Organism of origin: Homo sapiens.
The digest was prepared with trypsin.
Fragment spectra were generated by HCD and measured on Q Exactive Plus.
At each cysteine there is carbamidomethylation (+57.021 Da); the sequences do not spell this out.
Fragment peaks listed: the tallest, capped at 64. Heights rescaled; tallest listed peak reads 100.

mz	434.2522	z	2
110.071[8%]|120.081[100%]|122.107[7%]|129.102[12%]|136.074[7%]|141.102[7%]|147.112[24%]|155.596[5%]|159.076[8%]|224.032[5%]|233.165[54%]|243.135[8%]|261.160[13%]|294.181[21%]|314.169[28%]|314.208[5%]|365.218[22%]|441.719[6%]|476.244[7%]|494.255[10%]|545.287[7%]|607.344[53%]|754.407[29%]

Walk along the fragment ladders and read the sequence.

In neutral form, the 2+ precursor at m/z 434.2522 has a mass of 866.490 Da.

From the C-terminus, the y series, with water plus one proton (19.018) as its origin:
y1 147.112: +128.094 = K
y2 294.181: +147.069 = F
y3 365.218: +71.037 = A
y4 494.255: +129.037 = E
y5 607.344: +113.089 = L/I
y6 754.407: +147.063 = F
Last y ion to MH+: 113.09 = L/I

For the matched peptide, LFLEAFK, the calculated mass is 866.490 Da. The steps do not tell L from I, so the letters chosen there are not shown by the ladders.

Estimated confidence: high
Marked peaks: Imm-F (120.081), y1-H2O (129.102), y1 (147.112), a2 (233.165), LE internal (243.135), b2 (261.160), y2 (294.181), LEA internal (314.169), y3 (365.218), y4-H2O (476.244), y4 (494.255), y5 (607.344), y6 (754.407)